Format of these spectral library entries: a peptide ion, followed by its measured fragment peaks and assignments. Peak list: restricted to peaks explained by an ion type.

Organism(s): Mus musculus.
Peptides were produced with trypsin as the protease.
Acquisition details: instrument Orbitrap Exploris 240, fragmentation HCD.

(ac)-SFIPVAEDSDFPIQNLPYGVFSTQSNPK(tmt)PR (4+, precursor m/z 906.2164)
120.081 100 imm(F)
136.075 4 imm(Y)
169.133 22 internal-PV-CO
175.119 3 y1
183.149 10 internal-IP-CO
197.128 15 internal-PV
211.144 7 internal-IP
230.170 4 whole tag
233.128 10 internal-PY-CO
243.108 8 internal-QN
259.107 46 b2-H2O
261.123 4 internal-PY
268.165 11 internal-PVA
272.171 6 y2
277.118 12 b2
318.144 11 internal-PYG
339.202 12 internal-PIQ
356.192 6 internal-IQN
362.207 6 a3
390.202 8 b3
397.208 8 internal-PVAE
417.213 6 internal-PYGV
453.245 12 internal-PIQN
512.234 8 internal-PVAED
566.329 9 internal-PIQNL
622.351 4 y9^2+
695.884 10 y10^2+
709.455 3 y4-NH3
726.481 12 y4
773.929 13 y12^2+
840.524 4 y5
855.461 9 y13^2+
895.478 5 y14-NH3^2+
903.987 64 y14^2+
927.556 7 y6
960.529 7 y15^2+
1017.551 4 y16^2+
1055.615 5 y7
1073.068 4 y17-NH3^2+
1081.581 3 y17^2+
1082.081 5 y17^2+ isotope
1156.663 6 y8
1186.650 5 y19^2+
1243.694 12 y9
1390.762 16 y10
1546.854 6 y12
1806.968 14 y14
Probability: 99%

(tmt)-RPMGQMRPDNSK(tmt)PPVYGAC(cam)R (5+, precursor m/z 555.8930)
112.087 13 imm(R-NH3)
133.043 22 imm(C(cam))
136.076 35 imm(Y)
158.092 20 y1-NH3
175.119 75 y1
230.170 63 whole tag
318.123 12 y2-NH3
362.866 14 b7^3+
433.560 100 b9^3+
460.226 37 y8^2+
463.208 45 y4
535.284 22 b7-NH3^2+
626.271 98 y5
641.323 20 b9-NH3^2+
649.836 13 b9^2+
682.370 12 y10^2+
725.339 19 y6
739.392 43 y11^2+
750.375 14 b11^2+
822.392 66 y7
845.431 12 y13^2+
919.449 48 y8
Probability: 99%

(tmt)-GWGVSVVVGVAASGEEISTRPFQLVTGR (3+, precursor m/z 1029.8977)
120.081 18 imm(F)
175.119 38 y1
230.170 100 whole tag
287.191 31 b1
445.277 19 a2
473.270 19 b2
530.293 29 b3
601.367 19 a4
629.361 35 b4
687.896 28 y12^2+
698.382 21 b5-H2O
716.393 40 b5
752.416 17 y13^2+
787.464 14 a6
797.447 17 b6-H2O
815.461 57 b6
914.529 53 b7
917.519 41 y8
1013.604 20 b8
1014.604 21 b8 isotope
1024.229 36 parent-NH3^3+
1038.046 22 y20^2+
1038.546 31 y20^2+ isotope
1070.618 29 b9
1087.586 19 y21^2+
1088.082 31 y21^2+ isotope
1169.683 13 b10
1230.167 22 y24^2+
1230.668 48 y24^2+ isotope
1244.671 21 y11-NH3
1308.206 14 y26^2+
1308.709 31 y26^2+ isotope
Probability: 99%

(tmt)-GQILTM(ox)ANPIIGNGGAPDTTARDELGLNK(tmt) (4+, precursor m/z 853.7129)
230.170 48 whole tag
376.275 31 y1
415.250 11 b2
490.319 11 y2
528.333 27 b3
641.417 43 b4
660.424 9 y4
715.393 7 y11-NH3^2+
723.908 39 y11^2+
742.465 17 b5
773.506 9 y5
829.947 26 y13^2+
893.977 9 y15^2+
902.551 8 y6
913.982 8 y16-NH3^2+
922.488 100 y16^2+
1010.584 32 b8-CH4SO
Probability: 99%